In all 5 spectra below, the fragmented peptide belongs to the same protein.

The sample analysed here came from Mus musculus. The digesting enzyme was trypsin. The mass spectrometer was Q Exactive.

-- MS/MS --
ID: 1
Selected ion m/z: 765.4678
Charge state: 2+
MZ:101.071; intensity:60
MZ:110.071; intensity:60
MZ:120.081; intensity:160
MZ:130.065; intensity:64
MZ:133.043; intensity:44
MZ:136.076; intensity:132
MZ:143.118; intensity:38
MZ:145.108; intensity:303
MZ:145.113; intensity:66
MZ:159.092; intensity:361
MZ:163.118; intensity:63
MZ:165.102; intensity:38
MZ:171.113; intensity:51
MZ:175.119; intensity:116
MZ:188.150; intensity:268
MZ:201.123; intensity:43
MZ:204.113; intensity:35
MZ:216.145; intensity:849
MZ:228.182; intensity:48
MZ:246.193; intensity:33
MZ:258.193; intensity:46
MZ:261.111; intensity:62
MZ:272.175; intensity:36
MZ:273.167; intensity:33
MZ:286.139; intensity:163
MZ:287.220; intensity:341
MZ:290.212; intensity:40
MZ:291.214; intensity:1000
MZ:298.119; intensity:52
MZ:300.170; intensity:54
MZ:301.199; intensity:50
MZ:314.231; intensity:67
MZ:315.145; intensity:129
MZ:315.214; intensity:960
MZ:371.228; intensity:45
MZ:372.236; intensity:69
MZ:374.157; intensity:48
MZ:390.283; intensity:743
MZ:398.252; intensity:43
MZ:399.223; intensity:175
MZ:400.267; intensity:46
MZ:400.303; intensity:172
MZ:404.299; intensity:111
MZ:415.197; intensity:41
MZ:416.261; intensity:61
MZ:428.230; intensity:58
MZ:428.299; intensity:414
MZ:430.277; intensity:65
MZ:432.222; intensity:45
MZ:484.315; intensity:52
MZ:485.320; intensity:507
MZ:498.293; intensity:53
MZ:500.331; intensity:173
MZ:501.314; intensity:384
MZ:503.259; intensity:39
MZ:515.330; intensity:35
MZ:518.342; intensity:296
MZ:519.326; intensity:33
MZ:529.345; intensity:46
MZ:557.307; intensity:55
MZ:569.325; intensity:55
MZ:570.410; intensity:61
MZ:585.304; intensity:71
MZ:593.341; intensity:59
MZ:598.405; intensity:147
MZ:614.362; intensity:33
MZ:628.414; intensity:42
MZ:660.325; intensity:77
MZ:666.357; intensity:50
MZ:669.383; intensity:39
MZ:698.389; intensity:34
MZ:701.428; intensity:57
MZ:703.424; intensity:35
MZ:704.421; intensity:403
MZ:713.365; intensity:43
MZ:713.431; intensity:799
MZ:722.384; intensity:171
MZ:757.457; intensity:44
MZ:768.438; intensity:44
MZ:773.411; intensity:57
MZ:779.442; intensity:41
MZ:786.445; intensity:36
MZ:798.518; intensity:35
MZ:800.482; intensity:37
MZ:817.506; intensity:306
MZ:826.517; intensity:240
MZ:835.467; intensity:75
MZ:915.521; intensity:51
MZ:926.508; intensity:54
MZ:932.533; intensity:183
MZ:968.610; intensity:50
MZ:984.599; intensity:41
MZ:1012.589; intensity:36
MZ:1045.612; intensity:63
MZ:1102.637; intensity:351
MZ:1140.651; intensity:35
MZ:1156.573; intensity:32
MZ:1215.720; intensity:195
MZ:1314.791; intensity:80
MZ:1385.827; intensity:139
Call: [iTRAQ4plex]-AVLGLDLWQVK[iTRAQ4plex]
Certainty: 99%
Next best: -
Annotated peaks: 291.214 y1, 390.283 y2, 518.342 y3, 704.421 y4, 817.506 y5, 932.533 y6, 1045.612 y7, 1102.637 y8, 1215.720 y9, 1314.791 y10, 216.145 b1, 315.214 b2, 428.299 b3, 485.320 b4, 598.405 b5, 713.431 b6, 826.517 b7, 1012.589 b8, 1140.651 b9, 500.331 y3-H2O, 501.314 y3-NH3, 800.482 y5-NH3, 188.150 a1, 287.220 a2, 400.303 a3, 570.410 a5, 798.518 a7, 984.599 a8, 143.118 internal-LG-CO, 171.113 internal-LG, 272.175 internal-LW-CO, 286.139 internal-GLD, 300.170 internal-LW, 315.145 internal-WQ, 399.223 internal-LGLD, 415.197 internal-DLW, 428.230 internal-LWQ, 101.071 imm. Q, 159.092 imm. W, 145.108 intact tag

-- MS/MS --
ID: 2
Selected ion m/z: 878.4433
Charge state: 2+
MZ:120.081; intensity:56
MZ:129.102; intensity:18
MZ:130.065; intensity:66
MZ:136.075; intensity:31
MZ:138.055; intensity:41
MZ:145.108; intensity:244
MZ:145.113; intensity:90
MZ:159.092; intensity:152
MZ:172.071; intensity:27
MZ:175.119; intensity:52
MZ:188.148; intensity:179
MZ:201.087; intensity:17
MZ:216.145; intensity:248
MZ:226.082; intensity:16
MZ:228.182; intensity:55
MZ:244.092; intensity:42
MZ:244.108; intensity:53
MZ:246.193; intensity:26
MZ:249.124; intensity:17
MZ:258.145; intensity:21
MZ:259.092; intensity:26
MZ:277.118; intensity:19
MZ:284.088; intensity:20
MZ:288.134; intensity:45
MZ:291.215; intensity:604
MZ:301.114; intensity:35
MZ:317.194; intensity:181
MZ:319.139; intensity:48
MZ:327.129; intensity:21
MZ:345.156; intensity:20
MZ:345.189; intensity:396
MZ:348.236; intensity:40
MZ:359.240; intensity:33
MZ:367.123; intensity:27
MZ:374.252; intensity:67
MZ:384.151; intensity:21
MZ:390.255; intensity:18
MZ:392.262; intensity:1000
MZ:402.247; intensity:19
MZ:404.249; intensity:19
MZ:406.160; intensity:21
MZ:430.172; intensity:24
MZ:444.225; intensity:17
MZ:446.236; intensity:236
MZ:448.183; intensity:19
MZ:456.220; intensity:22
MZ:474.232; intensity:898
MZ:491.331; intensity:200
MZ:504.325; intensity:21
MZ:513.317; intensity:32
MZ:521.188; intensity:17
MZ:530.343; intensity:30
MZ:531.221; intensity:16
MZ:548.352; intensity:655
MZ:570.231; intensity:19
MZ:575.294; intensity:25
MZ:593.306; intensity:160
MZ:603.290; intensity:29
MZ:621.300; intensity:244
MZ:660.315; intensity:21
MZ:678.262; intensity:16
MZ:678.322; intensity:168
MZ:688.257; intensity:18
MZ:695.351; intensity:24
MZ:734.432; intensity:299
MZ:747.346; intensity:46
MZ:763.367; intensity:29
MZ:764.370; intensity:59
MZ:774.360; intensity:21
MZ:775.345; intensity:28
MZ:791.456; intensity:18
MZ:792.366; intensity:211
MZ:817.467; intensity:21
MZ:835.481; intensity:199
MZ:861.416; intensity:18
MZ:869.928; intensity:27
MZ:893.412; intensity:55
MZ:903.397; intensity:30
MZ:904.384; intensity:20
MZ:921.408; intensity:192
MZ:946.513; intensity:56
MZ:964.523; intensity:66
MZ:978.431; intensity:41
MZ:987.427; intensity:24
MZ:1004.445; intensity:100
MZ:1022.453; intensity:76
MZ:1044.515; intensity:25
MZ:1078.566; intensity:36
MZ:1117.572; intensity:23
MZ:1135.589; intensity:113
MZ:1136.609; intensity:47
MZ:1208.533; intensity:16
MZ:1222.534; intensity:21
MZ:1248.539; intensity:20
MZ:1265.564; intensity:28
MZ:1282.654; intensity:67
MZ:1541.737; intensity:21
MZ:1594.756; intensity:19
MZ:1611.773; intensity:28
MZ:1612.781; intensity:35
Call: [iTRAQ4plex]-AEEFGNETWGVTK[iTRAQ4plex]
Certainty: 99%
Next best: -
Annotated peaks: 291.215 y1, 392.262 y2, 491.331 y3, 548.352 y4, 734.432 y5, 835.481 y6, 964.523 y7, 1078.566 y8, 1135.589 y9, 1282.654 y10, 216.145 b1, 345.189 b2, 474.232 b3, 621.300 b4, 678.322 b5, 792.366 b6, 921.408 b7, 1022.453 b8, 1208.533 b9, 1265.564 b10, 374.252 y2-H2O, 530.343 y4-H2O, 817.467 y6-H2O, 946.513 y7-H2O, 1117.572 y9-H2O, 456.220 b3-H2O, 603.290 b4-H2O, 660.315 b5-H2O, 774.360 b6-H2O, 775.345 b6-NH3, 903.397 b7-H2O, 904.384 b7-NH3, 1004.445 b8-H2O, 1248.539 b10-NH3, 317.194 a2, 446.236 a3, 593.306 a4, 764.370 a6, 893.412 a7, 869.928 parent-NH3++, 172.071 internal-GN, 226.082 internal-NE-H2O, 244.092 internal-NE, 244.108 internal-WG, 249.124 internal-EF-CO, 258.145 internal-GVT, 259.092 internal-EE, 277.118 internal-EF, 288.134 internal-TW, 301.114 internal-GNE, 319.139 internal-FGN, 345.156 internal-TWG, 406.160 internal-EEF, 444.225 internal-TWGV, 448.183 internal-EFGN, 531.221 internal-NETW, 120.081 imm. F, 159.092 imm. W, 145.108 intact tag

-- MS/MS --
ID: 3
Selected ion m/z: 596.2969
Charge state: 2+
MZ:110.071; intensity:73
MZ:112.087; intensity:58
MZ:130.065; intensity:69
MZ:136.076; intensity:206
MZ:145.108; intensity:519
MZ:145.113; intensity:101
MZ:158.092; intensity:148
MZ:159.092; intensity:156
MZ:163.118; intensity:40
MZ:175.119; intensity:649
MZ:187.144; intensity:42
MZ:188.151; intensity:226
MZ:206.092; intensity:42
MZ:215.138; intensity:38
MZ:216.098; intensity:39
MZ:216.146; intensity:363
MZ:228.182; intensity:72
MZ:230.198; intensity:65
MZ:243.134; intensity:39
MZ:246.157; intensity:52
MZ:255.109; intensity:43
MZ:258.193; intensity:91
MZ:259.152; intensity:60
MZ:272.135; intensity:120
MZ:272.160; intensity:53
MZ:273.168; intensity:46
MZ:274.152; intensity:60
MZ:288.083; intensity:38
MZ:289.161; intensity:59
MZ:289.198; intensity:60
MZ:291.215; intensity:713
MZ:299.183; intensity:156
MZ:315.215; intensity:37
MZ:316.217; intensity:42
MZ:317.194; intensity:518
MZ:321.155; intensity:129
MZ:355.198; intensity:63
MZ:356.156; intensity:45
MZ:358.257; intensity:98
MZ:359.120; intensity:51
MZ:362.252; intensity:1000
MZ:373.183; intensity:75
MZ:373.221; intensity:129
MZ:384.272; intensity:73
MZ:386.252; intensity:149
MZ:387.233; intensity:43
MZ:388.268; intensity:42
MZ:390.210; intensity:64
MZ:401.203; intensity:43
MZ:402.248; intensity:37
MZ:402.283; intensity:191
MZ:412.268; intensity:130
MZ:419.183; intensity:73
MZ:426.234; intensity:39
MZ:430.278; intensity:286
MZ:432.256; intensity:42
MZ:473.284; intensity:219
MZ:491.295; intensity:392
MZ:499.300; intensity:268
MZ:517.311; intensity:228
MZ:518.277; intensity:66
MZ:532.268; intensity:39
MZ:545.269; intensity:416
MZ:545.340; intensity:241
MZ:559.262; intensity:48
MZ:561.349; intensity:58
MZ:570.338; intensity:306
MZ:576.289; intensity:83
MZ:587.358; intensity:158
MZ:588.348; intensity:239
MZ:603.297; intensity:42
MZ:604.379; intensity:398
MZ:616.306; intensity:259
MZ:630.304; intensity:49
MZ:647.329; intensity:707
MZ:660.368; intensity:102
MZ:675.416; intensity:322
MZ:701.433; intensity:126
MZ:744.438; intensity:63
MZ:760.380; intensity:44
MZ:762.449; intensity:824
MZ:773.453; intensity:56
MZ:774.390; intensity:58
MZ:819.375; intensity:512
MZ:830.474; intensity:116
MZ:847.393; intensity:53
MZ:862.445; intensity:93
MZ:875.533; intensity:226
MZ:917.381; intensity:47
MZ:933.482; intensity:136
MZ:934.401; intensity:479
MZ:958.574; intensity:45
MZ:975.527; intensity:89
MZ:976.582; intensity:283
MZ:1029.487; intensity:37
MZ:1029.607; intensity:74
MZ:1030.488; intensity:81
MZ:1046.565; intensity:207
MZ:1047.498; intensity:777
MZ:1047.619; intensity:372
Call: [iTRAQ4plex]-LDGDAWTNR
Certainty: 99%
Next best: -
Annotated peaks: 175.119 y1, 289.161 y2, 390.210 y3, 576.289 y4, 647.329 y5, 819.375 y7, 934.401 y8, 258.193 b1, 373.221 b2, 545.269 b4, 616.306 b5, 158.092 y1-NH3, 272.135 y2-NH3, 373.183 y3-NH3, 559.262 y4-NH3, 630.304 y5-NH3, 917.381 y8-NH3, 230.198 a1, 402.248 a3, 288.083 internal-DGD, 359.120 internal-DGDA, 112.087 imm. R-NH3, 159.092 imm. W, 145.108 intact tag

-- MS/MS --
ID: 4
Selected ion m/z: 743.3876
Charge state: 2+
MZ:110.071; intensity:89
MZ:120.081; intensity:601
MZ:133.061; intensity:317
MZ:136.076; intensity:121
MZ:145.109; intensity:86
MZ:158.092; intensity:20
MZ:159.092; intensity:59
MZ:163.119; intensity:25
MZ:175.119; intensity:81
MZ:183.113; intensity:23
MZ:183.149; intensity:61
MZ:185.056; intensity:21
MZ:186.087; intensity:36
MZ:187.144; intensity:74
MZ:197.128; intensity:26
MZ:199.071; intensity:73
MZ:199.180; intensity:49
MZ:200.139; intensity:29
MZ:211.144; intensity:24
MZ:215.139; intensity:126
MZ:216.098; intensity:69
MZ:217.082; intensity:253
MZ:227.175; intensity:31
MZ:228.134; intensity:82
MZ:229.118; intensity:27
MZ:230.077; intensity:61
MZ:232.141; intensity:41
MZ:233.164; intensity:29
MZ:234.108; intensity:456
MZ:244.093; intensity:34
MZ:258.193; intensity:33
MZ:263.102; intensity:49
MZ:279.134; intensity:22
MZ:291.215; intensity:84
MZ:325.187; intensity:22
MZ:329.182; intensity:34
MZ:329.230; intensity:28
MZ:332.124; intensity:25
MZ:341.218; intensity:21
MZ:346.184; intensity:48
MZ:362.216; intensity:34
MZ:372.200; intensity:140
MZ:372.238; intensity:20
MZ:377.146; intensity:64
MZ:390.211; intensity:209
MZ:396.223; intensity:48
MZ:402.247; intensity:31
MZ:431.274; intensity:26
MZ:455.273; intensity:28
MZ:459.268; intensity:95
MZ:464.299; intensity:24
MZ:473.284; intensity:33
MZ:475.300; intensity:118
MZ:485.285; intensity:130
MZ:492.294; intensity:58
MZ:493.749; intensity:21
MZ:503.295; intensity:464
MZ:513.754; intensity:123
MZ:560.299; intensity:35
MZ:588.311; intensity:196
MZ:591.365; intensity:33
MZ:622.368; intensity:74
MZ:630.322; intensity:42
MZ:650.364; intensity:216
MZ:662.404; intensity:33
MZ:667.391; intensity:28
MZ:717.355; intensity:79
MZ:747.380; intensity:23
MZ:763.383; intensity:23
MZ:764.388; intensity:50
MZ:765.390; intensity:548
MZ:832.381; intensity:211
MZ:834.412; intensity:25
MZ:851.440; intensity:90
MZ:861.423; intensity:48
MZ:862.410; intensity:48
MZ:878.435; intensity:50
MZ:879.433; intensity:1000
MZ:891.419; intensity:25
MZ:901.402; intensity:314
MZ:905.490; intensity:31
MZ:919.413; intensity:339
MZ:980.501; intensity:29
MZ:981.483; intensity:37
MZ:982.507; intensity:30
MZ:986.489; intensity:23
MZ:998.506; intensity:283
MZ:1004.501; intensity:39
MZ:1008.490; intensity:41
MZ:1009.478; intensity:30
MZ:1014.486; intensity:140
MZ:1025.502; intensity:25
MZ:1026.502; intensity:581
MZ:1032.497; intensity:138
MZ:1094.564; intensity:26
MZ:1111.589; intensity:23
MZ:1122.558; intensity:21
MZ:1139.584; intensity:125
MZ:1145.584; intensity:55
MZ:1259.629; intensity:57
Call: [iTRAQ4plex]-SGTIFDNFLITN
Certainty: 99%
Next best: -
Annotated peaks: 133.061 y1, 234.108 y2, 232.141 b1, 390.211 b3, 503.295 b4, 650.364 b5, 765.390 b6, 879.433 b7, 1026.502 b8, 1139.584 b9, 216.098 y2-H2O, 217.082 y2-NH3, 329.182 y3-H2O, 372.200 b3-H2O, 485.285 b4-H2O, 747.380 b6-H2O, 861.423 b7-H2O, 862.410 b7-NH3, 1008.490 b8-H2O, 1009.478 b8-NH3, 1122.558 b9-NH3, 362.216 a3, 475.300 a4, 622.368 a5, 851.440 a7, 998.506 a8, 1111.589 a9, 187.144 internal-TI-CO, 197.128 internal-TI-H2O, 199.180 internal-LI-CO, 215.139 internal-TI, 227.175 internal-LI, 230.077 internal-DN, 263.102 internal-FD, 377.146 internal-FDN, 120.081 imm. F, 145.109 intact tag

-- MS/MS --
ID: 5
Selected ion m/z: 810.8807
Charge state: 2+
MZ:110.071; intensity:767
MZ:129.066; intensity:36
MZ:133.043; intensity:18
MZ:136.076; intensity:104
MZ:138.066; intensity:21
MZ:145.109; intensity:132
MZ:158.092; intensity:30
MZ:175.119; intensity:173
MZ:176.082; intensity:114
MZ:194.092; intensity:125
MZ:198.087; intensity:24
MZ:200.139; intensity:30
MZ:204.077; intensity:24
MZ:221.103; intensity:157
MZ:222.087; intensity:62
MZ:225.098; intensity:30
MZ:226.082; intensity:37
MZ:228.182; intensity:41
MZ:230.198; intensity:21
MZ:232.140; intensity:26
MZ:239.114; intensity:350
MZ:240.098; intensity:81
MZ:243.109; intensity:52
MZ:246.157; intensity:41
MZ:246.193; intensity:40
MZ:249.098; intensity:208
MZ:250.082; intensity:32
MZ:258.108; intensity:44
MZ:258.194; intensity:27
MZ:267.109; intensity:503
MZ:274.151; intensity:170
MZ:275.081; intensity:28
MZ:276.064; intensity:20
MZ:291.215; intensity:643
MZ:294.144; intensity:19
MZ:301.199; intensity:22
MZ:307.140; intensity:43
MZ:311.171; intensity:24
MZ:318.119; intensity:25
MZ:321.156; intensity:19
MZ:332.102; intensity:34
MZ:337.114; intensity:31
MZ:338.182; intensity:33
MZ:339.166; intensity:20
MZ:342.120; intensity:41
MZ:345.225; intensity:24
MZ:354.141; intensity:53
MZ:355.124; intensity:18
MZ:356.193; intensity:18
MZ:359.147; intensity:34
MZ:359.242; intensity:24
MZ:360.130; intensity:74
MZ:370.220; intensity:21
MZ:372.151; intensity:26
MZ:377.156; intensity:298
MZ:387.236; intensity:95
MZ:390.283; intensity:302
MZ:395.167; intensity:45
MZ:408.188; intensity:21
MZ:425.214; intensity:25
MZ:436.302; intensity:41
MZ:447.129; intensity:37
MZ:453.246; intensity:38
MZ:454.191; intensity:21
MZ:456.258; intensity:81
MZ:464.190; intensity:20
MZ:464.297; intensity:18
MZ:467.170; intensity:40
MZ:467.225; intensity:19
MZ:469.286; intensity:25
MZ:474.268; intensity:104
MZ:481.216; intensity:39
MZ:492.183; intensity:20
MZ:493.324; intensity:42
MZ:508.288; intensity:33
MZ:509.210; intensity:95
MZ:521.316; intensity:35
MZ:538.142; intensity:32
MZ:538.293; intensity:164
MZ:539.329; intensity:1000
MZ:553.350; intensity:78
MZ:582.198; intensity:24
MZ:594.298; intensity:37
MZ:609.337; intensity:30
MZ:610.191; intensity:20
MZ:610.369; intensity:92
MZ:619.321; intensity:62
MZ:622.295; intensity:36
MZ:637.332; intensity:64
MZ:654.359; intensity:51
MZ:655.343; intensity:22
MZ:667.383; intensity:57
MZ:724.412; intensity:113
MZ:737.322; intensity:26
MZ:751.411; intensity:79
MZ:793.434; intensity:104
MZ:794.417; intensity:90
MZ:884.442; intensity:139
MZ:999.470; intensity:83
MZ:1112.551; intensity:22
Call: HEQNIDC[Carbamidomethyl]GGGYVK[iTRAQ4plex]
Certainty: 99%
Next best: -
Annotated peaks: 291.215 y1, 390.283 y2, 553.350 y3, 610.369 y4, 724.412 y6, 884.442 y7, 999.470 y8, 1112.551 y9, 267.109 b2, 395.167 b3, 509.210 b4, 622.295 b5, 737.322 b6, 249.098 b2-H2O, 377.156 b3-H2O, 492.183 b4-NH3, 239.114 a2, 481.216 a4, 594.298 a5, 240.098 internal-EQ-H2O, 243.109 internal-QN, 258.108 internal-EQ, 275.081 internal-C[Carbamidomethyl]GG, 276.064 internal-DC[Carbamidomethyl], 332.102 internal-C[Carbamidomethyl]GGG, 354.141 internal-EQN-H2O, 356.193 internal-QNI, 372.151 internal-EQN, 110.071 imm. H, 133.043 imm. C(cam), 136.076 imm. Y, 145.109 intact tag

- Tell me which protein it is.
  Calreticulin (Calr, P14211).

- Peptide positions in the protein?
  LDGDAWTNR (28-36), HEQNIDCGGGYVK (99-111), AVLGLDLWQVK (312-322), SGTIFDNFLITN (323-334), AEEFGNETWGVTK (339-351).

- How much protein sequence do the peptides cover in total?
  Residue count: 58 covered of 416 total (14%).